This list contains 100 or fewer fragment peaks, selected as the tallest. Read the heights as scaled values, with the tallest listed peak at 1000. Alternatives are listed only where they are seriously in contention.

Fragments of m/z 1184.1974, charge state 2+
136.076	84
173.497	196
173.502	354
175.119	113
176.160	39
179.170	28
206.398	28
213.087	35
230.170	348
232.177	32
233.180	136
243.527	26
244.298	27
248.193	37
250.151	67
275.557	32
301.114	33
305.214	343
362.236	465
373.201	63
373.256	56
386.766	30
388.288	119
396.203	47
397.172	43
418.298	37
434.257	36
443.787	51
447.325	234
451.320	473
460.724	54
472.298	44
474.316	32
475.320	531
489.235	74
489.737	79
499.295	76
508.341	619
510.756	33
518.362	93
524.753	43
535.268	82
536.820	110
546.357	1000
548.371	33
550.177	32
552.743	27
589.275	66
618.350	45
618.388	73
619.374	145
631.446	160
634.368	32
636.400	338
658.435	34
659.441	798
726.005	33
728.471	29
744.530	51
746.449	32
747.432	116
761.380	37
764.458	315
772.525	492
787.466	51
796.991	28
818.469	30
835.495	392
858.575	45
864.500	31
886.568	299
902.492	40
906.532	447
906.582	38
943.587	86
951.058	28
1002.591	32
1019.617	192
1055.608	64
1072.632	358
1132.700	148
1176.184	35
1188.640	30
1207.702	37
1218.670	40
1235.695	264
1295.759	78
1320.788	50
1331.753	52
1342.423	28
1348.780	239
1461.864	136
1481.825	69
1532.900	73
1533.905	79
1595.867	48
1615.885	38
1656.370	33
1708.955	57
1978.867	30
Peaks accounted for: y1 = 451.320, y2 = 508.341, y3 = 636.400, y4 = 764.458, y5 = 835.495, y6 = 906.532, y7 = 1019.617, y8 = 1132.700, y9 = 1295.759, y11 = 1481.825, y12 = 1595.867, y13 = 1708.955, b1 = 362.236, b2 = 475.320, b3 = 546.357, b4 = 659.441, b5 = 772.525, b6 = 886.568, b7 = 943.587, b8 = 1072.632, b9 = 1235.695, b10 = 1348.780, b11 = 1461.864, b12 = 1532.900, y3-H2O = 618.388, y3-NH3 = 619.374, y4-H2O = 746.449, y4-NH3 = 747.432, y5-NH3 = 818.469, y7-NH3 = 1002.591, b8-NH3 = 1055.608, b9-NH3 = 1218.670, b10-NH3 = 1331.753, a2 = 447.325, a3 = 518.362, a4 = 631.446, a5 = 744.530, a6 = 858.575, a9 = 1207.702, a10 = 1320.788, internal-NGE = 301.114, imm(Y) = 136.076, tag ion = 305.214, b12 13C = 1533.905
Sequence: (+304.21)-GLALLNGEYLLAAQQGK(+304.21)
Probability correct: 0.99
Next best: n/a
Mods: a TMTpro tag on the N-terminus and a TMTpro tag on K17
Calculated mass: 2366.3819 Da
Mass error: -0.7 ppm
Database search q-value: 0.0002
Protein: WD repeat-containing protein 18 (Wdr18, Q499N3)
Residues: 43-59
Organism: Rattus norvegicus
Residues the ladder does not order: none

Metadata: Taxonomy: Rattus norvegicus. Sample conditions: material: whole brain. Cleavage enzyme: trypsin. Precursors were fragmented using HCD; instrument: Orbitrap Fusion.